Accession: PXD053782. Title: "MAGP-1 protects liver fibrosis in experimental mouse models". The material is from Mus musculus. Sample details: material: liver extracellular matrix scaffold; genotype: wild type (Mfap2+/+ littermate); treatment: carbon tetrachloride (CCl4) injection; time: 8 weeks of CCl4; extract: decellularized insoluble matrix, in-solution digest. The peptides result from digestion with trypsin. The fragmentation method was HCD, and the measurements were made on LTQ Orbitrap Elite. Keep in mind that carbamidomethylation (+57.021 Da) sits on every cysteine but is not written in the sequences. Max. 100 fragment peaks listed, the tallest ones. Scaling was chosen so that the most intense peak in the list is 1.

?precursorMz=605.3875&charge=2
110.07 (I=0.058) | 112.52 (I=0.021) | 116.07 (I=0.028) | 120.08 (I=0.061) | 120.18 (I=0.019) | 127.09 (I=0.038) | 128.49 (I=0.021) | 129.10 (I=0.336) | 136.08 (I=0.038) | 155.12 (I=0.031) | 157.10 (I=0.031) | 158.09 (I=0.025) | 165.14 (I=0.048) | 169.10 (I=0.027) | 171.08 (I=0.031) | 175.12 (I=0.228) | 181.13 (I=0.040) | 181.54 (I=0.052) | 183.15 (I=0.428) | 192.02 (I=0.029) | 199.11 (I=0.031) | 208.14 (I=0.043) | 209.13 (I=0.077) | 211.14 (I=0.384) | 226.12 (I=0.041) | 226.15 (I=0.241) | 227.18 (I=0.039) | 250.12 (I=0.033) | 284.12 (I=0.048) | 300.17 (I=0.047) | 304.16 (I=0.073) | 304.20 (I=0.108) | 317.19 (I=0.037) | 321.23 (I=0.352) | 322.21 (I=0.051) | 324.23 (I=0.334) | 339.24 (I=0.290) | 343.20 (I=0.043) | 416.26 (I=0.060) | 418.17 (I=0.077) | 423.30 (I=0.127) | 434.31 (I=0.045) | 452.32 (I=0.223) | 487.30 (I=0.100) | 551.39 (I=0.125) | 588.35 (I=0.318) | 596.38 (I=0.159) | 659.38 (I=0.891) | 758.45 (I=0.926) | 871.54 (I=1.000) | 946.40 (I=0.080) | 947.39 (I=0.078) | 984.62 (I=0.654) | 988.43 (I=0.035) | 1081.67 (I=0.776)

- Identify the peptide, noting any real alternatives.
  1. KPILVATAVAAR - firm, 99%

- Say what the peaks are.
  - y1-NH3, 158.09
- y1, 175.12
- PI-CO internal, 183.15
- b2-H2O, 208.14
- b2-NH3, 209.13
- PI internal, 211.14
- b2, 226.15
- IL internal, 227.18
- y3-NH3, 300.17
- y3, 317.19
- b3-H2O, 321.23
- b3-NH3, 322.21
- PIL internal, 324.23
- b3, 339.24
- VATA internal, 343.20
- y4, 416.26
- PILV internal, 423.30
- b4-H2O, 434.31
- b4, 452.32
- y5, 487.30
- b5, 551.39
- y6, 588.35
- prec-H2O(2+), 596.38
- y7, 659.38
- y8, 758.45
- y9, 871.54
- y10, 984.62
- y11, 1081.67

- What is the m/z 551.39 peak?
  The identity of the m/z 551.39 peak is b5: the first 5 residues (KPILV), charge 1+.

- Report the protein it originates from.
  ATP-dependent RNA helicase DDX3Y (Ddx3y, Q62095), residues 491 to 502.